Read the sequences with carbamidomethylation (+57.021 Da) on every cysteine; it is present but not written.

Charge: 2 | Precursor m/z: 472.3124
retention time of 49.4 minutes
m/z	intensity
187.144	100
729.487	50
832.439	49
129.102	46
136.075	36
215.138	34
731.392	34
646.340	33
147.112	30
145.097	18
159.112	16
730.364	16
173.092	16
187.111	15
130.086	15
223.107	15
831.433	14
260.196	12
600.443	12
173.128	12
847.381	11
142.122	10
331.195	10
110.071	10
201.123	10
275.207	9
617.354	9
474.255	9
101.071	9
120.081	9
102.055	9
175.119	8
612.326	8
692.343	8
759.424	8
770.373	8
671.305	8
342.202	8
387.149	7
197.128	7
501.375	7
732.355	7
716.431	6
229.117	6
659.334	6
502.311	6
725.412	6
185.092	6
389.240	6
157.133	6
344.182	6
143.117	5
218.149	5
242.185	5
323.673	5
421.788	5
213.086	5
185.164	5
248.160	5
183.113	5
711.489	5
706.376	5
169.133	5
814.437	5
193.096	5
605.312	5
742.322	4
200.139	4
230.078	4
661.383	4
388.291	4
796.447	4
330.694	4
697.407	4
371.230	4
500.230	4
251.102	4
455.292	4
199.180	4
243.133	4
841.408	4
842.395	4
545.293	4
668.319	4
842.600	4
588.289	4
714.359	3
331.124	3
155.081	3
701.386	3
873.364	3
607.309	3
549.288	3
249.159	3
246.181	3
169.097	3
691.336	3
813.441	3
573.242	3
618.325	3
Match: TLEVLIKK, near certain
Elemental formula: C44H82N10O12
Mass error: -1.2 ppm
Intensity explained: 34%
Observed mass: 942.610 Da
Order taken from the database: none
Ion assignments:
- 147.112: y1 +K
- 275.207: y2 +K
- 388.291: y3 +I
- 501.375: y4 +L
- 600.443: y5 +V
- 729.487: y6 +E
- 421.788: y7++ +L
- 215.138: b2 +TL
- 344.182: b3 +E
- 129.102: y1-H2O
- 130.086: y1-NH3
- 197.128: b2-H2O
- 187.144: a2
- 342.202: int. LEV
- 102.055: immonium E

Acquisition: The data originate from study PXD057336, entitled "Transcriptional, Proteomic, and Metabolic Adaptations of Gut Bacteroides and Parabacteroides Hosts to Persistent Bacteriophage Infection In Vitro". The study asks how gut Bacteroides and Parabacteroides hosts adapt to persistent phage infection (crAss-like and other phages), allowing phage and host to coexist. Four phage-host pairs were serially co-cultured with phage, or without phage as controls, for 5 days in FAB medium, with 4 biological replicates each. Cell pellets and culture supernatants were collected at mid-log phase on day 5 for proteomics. Enzyme: trypsin. Precursors were fragmented using HCD; instrument: Orbitrap Exploris 480.